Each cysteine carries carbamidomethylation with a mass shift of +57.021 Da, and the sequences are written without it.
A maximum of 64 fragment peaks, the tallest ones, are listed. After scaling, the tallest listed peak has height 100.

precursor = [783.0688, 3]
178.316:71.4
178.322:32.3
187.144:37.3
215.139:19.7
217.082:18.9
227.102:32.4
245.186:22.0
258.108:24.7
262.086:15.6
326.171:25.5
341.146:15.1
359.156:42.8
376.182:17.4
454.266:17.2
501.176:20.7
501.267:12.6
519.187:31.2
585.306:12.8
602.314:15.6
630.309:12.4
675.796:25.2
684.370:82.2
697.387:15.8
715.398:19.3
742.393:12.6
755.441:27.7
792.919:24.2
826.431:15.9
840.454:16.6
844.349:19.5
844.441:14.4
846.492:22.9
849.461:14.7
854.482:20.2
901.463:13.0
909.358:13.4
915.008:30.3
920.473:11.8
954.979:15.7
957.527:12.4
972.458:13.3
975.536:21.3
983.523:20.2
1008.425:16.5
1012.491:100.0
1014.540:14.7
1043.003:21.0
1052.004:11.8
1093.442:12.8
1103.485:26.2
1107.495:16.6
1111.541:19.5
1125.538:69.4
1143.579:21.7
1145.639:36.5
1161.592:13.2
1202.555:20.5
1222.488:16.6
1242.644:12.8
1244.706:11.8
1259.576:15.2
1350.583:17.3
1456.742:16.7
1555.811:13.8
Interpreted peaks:
245.186  y2
846.492  y8
975.536  y9
1145.639  y11
1244.706  y12
915.008  y17++
258.108  b3
359.156  b4
519.187  b5
844.349  b8
1103.485  b10
1202.555  b11
1259.576  b12
1052.004  b20++
957.527  y9-H2O
341.146  b4-H2O
501.176  b5-H2O
1043.003  b20-H2O++
326.171  internal PEV
454.266  internal PEVK
585.306  internal PEVKM
684.370  internal PEVKMV
Peptide candidates:
1. AADTCPEVKMVGLEGSDKLTIL (very high)
Mods: only the fixed ones
Elemental formula: C100H171N25O35S2
Calculated monoisotopic mass: 2346.1811 Da
From protein: Ficolin-2 (FCN2, Q15485)
Position in protein: 28-49
Species: Homo sapiens
Measured neutral mass: 2346.185 Da
Peptide ends: one end was not made by the enzyme
Residues whose order the peaks leave open: A1-D3, P6-V8, K9-M10, G15-T20

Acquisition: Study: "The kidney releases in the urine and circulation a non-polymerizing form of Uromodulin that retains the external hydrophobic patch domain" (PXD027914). The sample material stems from Homo sapiens. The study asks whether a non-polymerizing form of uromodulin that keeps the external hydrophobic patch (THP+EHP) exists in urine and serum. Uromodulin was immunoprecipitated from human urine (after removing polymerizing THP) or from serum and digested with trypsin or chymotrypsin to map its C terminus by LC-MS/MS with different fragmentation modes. The sample: method: Orbitrap Fusion Lumos, chymotrypsin digest, EThcD. Peptides were produced with chymotrypsin as the protease. Note that fragmentation was by HCD.